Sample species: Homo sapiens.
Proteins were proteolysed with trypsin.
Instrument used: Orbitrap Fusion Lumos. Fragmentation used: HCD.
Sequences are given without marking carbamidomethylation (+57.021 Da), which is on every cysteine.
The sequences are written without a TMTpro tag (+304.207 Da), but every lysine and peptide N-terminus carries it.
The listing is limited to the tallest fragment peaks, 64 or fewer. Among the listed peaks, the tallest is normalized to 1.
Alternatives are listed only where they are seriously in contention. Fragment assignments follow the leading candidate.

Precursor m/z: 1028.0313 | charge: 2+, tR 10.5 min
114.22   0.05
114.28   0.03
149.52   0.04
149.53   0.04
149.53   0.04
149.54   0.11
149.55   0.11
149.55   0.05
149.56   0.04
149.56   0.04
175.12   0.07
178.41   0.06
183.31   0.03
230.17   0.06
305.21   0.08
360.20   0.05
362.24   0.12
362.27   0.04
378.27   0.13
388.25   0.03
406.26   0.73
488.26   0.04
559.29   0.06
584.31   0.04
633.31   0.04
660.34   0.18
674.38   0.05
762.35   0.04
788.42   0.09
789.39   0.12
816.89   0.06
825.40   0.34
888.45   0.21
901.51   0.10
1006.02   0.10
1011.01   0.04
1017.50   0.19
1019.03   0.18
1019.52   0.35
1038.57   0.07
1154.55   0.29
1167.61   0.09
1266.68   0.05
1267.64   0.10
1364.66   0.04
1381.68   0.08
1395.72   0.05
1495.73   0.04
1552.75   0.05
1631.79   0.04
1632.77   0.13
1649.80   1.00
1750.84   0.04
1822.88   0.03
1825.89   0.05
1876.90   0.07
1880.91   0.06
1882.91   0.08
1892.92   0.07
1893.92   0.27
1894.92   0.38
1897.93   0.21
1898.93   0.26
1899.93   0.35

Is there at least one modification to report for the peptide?
No reportable modification.

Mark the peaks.
1649.80 = y15; 406.26 = b1; 1019.52 = parent-17^2; 825.40 = y15^2; 1154.55 = y10; 888.45 = y8; 1017.50 = y9; 1019.03 = parent-18^2; 660.34 = y6; 1632.77 = y15-17; 378.27 = a1; 789.39 = y7; 901.51 = b6; 1267.64 = y11; 1167.61 = b8; 788.42 = b5; 1381.68 = y12; 305.21 = intact tag; 175.12 = y1; 1038.57 = b7; 816.89 = y15-17^2; 559.29 = y5; 360.20 = y3; 1552.75 = y14; 1395.72 = b10; 674.38 = b4; 1266.68 = b9; 633.31 = internal PGNNLH; 488.26 = y4; 1495.73 = y13; 1631.79 = y15-18; 584.31 = b8^2; 1364.66 = y12-17

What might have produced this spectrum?
#1 TPGNNLHEVETAQGQR [very high]

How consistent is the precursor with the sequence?
Calculated m/z: 1028.0306; error: +0.7 ppm.

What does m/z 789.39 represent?
m/z 789.39 corresponds to y7, i.e. the last 7 residues (ETAQGQR), charge 1+.